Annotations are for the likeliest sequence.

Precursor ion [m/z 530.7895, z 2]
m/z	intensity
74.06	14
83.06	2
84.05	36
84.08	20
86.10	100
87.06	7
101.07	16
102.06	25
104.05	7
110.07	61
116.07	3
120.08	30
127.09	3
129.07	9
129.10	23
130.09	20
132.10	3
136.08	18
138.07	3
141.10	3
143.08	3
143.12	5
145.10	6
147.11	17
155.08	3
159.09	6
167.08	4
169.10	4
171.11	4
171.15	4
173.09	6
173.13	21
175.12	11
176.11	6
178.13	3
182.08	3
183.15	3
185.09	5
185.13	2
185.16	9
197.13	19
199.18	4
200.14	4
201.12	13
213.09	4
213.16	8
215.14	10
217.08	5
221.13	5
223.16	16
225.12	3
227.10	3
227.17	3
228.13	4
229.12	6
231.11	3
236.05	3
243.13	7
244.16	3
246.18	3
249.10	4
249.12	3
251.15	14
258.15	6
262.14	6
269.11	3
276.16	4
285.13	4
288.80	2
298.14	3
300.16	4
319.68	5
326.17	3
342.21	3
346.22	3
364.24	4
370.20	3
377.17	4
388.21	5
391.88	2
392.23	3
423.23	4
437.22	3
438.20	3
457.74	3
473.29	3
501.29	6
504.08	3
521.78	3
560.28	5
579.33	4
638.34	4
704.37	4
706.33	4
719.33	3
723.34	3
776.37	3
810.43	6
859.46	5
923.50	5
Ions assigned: 147.11 = y(1)+; 276.16 = y(2)+; 423.23 = y(3)+; 560.28 = y(4)+; 810.43 = y(6)+; 923.50 = y(7)+; 251.15 = b(2)+; 364.24 = b(3)+; 501.29 = b(4)+; 638.34 = b(5)+; 319.68 = b(5)++; 457.74 = b(7)++; 129.10 = y(1)-H2O+; 130.09 = y(1)-NH3+; 258.15 = y(2)-H2O+; 346.22 = b(3)-H2O+; 223.16 = a(2)+; 521.78 = precursor-H2O++; 388.21 = int. IHH; 84.05 = imm E-H2O; 84.08 = imm K-NH3; 86.10 = imm L/I; 102.06 = imm E; 110.07 = imm H; 120.08 = imm F
Likeliest peptide: HLIHHFEK
Estimated confidence: 99%
Modified residues: none; Chemical formula: C50H73N15O11; Precursor mass error: +2.9 ppm; Explained intensity: 52%; Bond coverage: 7 of 7; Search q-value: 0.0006; Observed mass: 1059.564 Da; Specificity: one end was not made by the enzyme

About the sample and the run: The digestion used trypsin. MS/MS fragmentation: HCD.